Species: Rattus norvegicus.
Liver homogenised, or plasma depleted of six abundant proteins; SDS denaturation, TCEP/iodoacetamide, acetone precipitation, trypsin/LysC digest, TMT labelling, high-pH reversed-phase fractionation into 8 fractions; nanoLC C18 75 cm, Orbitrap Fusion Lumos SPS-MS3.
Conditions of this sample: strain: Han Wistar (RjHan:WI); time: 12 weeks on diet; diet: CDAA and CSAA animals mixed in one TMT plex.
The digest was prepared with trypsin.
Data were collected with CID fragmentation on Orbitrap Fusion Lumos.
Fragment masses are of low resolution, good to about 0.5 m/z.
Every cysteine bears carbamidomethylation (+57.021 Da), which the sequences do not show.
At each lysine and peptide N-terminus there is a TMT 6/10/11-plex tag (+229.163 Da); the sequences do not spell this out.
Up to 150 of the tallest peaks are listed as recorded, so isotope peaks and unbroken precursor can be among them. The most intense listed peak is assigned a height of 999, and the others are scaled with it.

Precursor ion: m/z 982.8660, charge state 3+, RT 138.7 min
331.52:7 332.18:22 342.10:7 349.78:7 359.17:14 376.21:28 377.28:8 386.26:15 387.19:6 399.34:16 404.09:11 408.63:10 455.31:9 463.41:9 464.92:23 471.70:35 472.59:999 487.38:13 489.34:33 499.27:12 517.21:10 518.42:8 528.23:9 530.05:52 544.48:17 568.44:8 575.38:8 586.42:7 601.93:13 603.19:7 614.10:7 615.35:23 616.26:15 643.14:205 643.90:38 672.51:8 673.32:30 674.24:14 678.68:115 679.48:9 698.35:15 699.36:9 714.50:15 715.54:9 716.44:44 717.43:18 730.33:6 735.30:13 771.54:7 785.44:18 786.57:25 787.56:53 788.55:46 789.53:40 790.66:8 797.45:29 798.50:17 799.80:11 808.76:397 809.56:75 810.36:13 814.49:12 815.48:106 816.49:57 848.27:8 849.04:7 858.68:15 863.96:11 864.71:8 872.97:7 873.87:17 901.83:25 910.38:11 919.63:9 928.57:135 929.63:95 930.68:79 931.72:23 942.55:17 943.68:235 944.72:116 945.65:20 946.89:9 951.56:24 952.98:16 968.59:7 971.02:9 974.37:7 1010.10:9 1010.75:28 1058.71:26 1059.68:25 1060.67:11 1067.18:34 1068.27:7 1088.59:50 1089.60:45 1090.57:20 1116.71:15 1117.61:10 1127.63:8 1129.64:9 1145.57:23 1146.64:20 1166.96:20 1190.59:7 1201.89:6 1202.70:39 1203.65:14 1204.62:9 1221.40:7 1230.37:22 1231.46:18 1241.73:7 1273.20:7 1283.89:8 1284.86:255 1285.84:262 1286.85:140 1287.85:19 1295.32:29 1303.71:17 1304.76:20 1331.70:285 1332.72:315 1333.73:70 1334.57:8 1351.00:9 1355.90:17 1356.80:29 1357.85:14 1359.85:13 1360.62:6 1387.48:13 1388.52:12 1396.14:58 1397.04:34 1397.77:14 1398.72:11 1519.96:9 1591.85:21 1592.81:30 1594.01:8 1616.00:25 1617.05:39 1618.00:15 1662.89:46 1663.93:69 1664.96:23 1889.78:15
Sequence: EQGATVLCGGEPYAPEDPKLK, 99%
Elemental formula: C122[13C]12H215N28[15N]3O40S
Calculated monoisotopic mass: 2945.5777 Da
Mass error: -0.5 ppm
Cleavages seen: 14 of 20
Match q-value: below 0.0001
Source protein: 4-trimethylaminobutyraldehyde dehydrogenase (Aldh9a1, Q9JLJ3)
Location: 348-368
Identified fragments:
376.21,y1
489.34,y2
943.68,y4
472.59,y4++
1058.71,y5
530.05,y5++
1284.86,y7
643.14,y7++
678.68,y8++
1616.00,y10
808.76,y10++
901.83,y12++
615.35,b4
716.44,b5
815.48,b6
928.57,b7
1088.59,b8
1145.57,b9
1202.70,b10
1331.70,b11
1591.85,b13
1662.89,b14
1285.84,y20-H2O++
797.45,b6-H2O
377.28,y1 13C
717.43,b5 13C
798.50,b6-H2O 13C
816.49,b6 13C
929.63,b7 13C
944.72,y4 13C
1146.64,b9 13C
1203.65,b10 13C